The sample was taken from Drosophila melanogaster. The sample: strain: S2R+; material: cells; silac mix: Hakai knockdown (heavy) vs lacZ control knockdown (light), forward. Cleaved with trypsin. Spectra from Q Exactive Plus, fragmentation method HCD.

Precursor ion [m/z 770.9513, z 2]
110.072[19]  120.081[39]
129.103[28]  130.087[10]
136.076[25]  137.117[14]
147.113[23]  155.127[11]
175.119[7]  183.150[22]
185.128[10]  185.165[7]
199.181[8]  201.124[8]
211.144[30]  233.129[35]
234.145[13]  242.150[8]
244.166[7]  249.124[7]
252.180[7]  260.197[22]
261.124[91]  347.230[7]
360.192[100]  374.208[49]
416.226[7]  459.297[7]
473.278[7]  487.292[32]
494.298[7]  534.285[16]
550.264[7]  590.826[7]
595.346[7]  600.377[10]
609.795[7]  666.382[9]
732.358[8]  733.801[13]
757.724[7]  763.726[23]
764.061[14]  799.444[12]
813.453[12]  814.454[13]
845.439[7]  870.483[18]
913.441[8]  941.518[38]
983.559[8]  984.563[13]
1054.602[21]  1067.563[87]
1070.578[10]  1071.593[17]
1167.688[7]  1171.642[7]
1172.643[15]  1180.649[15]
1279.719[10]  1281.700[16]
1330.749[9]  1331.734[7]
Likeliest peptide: (+26.02)-ALYLIAANGRPDIK (prob. 80%); else none of these (prob. 20%)
Neutral mass: 1539.888 Da
Assignments: 147.113 (y1); 260.197 (y2); 799.444 (y7); 870.483 (y8); 941.518 (y9); 1054.602 (y10); 1167.688 (y11); 1330.749 (y12); 211.144 (b2); 374.208 (b3); 487.292 (b4); 600.377 (b5); 1281.700 (b12); 129.103 (y1-H2O); 130.087 (y1-NH3); 183.150 (a2); 459.297 (a4); 136.076 (imm Y)